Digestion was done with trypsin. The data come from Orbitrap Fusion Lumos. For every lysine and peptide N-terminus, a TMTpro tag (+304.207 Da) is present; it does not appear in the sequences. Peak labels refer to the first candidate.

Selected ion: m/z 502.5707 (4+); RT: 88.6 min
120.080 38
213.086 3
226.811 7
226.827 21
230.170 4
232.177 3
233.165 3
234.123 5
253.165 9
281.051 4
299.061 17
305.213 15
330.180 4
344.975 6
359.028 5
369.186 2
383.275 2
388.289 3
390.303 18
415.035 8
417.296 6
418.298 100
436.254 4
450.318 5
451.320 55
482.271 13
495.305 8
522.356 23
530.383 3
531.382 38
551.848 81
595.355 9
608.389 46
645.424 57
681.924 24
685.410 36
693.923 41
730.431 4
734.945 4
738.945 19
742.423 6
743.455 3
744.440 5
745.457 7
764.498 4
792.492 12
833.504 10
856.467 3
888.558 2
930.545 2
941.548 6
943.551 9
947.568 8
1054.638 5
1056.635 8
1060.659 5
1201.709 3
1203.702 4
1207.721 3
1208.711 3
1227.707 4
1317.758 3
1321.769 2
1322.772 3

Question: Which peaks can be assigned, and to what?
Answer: 451.320 (y1 +K); 522.356 (y2 +A); 833.504 (y5 +PDV); 495.305 (y6++ +R); 551.848 (y7++ +L); 608.389 (y8++ +L); 681.924 (y9++ +F); 738.945 (y10++ +N); 418.298 (b1 +L); 531.382 (b2 +I); 645.424 (b3 +N); 792.492 (b4 +F); 693.923 (b9++); 743.455 (b10++ +V); 730.431 (y10-NH3++); 888.558 (b5-NH3); 685.410 (b9-NH3++); 734.945 (b10-NH3++); 390.303 (a1); 764.498 (a4); 213.086 (PD internal); 369.186 (RPD internal); 383.275 (LLR internal); 482.271 (LRPD internal); 120.080 (imm F); 305.213 (cleaved tag)

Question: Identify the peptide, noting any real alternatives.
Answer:
1) LINFLLRPDVAK, probability 99%

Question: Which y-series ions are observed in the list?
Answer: y1, y2, y5, y6, y7, y8, y9 and y10.

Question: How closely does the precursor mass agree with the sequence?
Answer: The error is 0.0 ppm relative to the theoretical m/z of 502.5707.

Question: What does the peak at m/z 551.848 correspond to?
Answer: The signal at m/z 551.848 is annotated y7++: the last 7 residues (LRPDVAK), charge 2+.

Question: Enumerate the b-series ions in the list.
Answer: b1, b2, b3, b4, b9 and b10.